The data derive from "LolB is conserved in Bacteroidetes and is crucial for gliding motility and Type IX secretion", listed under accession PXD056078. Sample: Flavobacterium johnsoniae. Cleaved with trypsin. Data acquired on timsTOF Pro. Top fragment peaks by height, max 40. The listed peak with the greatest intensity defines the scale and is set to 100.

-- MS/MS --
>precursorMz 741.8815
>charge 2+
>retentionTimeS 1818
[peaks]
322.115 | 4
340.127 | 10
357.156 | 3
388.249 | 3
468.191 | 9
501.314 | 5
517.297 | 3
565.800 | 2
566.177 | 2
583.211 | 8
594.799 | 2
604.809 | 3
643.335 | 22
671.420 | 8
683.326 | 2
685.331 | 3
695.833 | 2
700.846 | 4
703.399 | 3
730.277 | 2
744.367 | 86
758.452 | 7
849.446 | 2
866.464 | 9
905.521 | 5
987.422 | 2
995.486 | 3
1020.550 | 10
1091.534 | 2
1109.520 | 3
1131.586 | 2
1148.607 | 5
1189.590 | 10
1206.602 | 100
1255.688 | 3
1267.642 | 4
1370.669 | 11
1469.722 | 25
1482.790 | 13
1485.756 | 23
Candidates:
#1 IYPNEYSVEIQK (99%)
Calculated mass: 1481.7402 Da; Error: +5.6 ppm; Intensity explained: 33%; Cleavages seen: 7 of 11; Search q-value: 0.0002
What each peak is: 388.249 = y_3, 517.297 = y_4, 703.399 = y_6, 866.464 = y_7, 995.486 = y_8, 1206.602 = y_10, 685.331 = y_11²⁺, 849.446 = y_7-NH3, 1091.534 = y_9-H2O, 1189.590 = y_10-NH3, 594.799 = y_10-H2O²⁺